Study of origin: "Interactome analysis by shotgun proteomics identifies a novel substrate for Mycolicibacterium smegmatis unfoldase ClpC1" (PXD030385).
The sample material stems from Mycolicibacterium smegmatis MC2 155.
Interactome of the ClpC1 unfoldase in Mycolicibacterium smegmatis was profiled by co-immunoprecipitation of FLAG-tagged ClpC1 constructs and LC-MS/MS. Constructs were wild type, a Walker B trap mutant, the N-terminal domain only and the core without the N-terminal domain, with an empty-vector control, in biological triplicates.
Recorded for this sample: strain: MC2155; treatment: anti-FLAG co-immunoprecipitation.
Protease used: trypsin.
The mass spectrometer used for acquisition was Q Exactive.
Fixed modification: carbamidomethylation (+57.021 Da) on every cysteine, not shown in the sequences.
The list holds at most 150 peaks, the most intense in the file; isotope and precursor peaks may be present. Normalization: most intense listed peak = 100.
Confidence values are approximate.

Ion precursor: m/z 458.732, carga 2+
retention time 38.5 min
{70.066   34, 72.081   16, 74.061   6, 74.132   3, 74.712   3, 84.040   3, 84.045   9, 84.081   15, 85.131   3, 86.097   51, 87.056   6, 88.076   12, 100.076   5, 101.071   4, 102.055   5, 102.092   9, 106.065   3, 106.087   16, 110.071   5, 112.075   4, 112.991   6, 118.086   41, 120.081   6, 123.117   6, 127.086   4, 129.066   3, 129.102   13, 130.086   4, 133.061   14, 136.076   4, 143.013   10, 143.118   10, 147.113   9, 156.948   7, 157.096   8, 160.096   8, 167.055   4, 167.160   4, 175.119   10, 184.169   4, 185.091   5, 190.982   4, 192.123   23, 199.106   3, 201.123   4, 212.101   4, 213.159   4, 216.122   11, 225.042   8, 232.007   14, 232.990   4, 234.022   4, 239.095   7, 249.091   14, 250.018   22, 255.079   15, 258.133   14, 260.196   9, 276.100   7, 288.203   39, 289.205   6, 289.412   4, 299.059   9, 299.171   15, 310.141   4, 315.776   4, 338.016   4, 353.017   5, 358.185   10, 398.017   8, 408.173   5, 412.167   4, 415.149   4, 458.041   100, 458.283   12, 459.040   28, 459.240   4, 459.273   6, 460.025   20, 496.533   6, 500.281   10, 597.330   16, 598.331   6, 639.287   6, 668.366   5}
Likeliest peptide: M(+15.99)TAPPDLR, probability 99%
Formula: C38H65N11O13S
Theoretical neutral mass: 915.4484 Da
Share of listed intensity explained: 25%
Cleavages seen: 5 of 7
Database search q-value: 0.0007
Protein: ATP-dependent Clp protease ATP-binding subunit ClpC1 (clpC1, A0R574)
Protein positions: 415-422
Organism: Mycolicibacterium smegmatis
Observed mass: 915.449 Da
Order not fixed by the main ion series: M1-T2, P5-D6
Ions assigned: 175.119 is y1+; 288.203 is y2+; 500.281 is y4+; 597.330 is y5+; 299.171 is y5++; 668.366 is y6+; 249.091 is b2+; 185.091 is b2-CH4SO+; 310.141 is internal PPD; 70.066 is immonium P; 74.061 is immonium T; 86.097 is immonium L/I; 289.205 is y2+ 13C; 598.331 is y5+ 13C